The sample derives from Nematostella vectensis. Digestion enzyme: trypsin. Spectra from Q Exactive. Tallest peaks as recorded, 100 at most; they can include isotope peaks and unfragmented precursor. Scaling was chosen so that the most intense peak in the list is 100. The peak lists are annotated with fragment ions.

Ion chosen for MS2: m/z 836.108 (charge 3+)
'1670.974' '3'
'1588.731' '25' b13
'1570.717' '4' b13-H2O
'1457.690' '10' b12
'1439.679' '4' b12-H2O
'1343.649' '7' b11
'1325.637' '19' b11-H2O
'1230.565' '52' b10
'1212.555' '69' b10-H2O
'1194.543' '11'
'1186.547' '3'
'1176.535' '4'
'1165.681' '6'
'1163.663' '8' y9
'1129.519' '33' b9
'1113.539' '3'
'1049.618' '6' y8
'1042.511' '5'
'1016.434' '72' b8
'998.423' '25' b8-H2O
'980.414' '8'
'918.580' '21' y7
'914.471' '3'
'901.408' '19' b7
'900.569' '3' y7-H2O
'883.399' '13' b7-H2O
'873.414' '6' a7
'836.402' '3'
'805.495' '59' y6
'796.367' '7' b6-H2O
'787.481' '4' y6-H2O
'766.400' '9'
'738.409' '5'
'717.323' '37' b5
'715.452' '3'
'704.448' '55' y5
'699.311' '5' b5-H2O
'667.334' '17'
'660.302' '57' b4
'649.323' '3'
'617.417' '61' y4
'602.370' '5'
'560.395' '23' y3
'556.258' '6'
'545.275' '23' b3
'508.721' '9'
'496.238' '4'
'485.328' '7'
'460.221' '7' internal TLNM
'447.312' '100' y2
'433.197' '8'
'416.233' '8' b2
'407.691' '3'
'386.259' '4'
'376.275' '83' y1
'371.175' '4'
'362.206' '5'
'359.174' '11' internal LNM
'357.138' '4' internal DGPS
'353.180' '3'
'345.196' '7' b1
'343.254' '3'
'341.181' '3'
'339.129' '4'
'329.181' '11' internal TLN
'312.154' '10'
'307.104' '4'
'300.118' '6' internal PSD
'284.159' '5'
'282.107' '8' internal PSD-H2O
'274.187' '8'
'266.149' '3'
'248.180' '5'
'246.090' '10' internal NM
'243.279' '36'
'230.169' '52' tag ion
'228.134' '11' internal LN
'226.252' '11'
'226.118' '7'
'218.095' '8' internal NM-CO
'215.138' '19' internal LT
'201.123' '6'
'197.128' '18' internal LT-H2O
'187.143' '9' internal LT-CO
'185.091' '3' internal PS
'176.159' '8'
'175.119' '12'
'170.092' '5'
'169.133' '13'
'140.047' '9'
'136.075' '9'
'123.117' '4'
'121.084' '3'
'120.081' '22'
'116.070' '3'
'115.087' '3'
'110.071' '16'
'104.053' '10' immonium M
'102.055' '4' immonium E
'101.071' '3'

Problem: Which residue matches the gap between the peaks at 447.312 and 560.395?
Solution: Difference 113.083, in line with leucine or isoleucine (L/I) (residue mass 113.084).

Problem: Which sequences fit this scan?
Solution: [TMT6plex]-DAEDGPSDLTLNMLTSGLAK[TMT6plex]
Estimated confidence: 99%

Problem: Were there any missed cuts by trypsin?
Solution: No.

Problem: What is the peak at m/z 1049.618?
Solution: The ion y8 gives the peak at m/z 1049.618; it corresponds to the last 8 residues (MLTSGLAK), charge 1+.

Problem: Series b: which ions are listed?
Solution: b1, b2, b3, b4, b5, b7, b8, b9, b10, b11, b12 and b13.

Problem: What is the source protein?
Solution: Dystroglycan 1 (NEMVEDRAFT_v1g244701, A7SEJ5), residues 577 to 596.